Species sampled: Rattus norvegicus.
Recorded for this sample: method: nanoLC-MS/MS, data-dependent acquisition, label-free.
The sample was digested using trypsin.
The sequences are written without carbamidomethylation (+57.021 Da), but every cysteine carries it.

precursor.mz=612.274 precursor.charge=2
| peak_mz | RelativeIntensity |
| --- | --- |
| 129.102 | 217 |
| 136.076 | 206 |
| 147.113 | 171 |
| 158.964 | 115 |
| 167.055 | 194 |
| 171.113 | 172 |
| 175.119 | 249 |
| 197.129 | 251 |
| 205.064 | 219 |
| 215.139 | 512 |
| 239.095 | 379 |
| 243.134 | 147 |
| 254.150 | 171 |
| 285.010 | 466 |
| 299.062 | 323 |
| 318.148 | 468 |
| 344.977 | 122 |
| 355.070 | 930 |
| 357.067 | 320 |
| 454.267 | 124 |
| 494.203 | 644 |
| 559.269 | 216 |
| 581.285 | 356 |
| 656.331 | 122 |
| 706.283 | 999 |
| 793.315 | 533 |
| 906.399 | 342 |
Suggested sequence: unassigned
Precursor neutral mass: 1222.533 Da